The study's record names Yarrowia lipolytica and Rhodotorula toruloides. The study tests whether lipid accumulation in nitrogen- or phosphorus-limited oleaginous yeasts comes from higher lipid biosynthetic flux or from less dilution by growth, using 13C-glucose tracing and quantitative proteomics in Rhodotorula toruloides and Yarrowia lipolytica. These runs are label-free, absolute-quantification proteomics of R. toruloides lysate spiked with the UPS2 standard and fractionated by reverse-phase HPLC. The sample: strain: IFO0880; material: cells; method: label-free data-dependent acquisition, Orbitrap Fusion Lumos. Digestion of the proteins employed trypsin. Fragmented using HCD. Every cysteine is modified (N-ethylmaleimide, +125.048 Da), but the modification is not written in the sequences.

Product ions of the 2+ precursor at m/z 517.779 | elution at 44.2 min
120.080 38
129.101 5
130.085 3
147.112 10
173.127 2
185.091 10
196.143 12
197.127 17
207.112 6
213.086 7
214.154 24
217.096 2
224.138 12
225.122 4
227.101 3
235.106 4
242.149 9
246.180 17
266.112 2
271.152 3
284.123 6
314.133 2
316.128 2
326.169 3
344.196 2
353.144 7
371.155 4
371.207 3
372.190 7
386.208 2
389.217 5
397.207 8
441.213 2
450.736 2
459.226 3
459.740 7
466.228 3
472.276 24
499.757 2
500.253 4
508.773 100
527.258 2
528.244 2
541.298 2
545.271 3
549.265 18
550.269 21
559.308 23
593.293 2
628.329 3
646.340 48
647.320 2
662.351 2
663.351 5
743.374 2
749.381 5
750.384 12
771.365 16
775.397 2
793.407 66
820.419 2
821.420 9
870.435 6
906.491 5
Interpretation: QLFSSPEVK
Reliability: very high, 99%
Not ruled out: none
Modified residues: none; Molecular formula: C47H75N11O15; Calculated mass: 1033.5444 Da; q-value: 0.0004; Observed mass: 1033.543 Da; Stretches of unproven order: P6-E7
Fragment matches: imm. F = 120.080, y1-H2O+ = 129.101, y1-NH3+ = 130.085, y1+ = 147.112, internal-SP = 185.091, internal-FS-CO = 207.112, a2+ = 214.154, internal-FS-H2O = 217.096, b2-H2O+ = 224.138, b2-NH3+ = 225.122, internal-PE = 227.101, internal-FS = 235.106, b2+ = 242.149, y2+ = 246.180, y5-H2O++ = 271.152, internal-SPE = 314.133, internal-PEV = 326.169, b3-H2O+ = 371.207, b3-NH3+ = 372.190, b3+ = 389.217, y7++ = 397.207, b4-NH3+ = 459.226, y4+ = 472.276, p-H2O++ = 508.773, y5-H2O+ = 541.298, b5-H2O+ = 545.271, y5+ = 559.308, y6-H2O+ = 628.329, y6+ = 646.340, b7-H2O+ = 771.365, y7-H2O+ = 775.397, y7+ = 793.407, b8-H2O+ = 870.435, y8+ = 906.491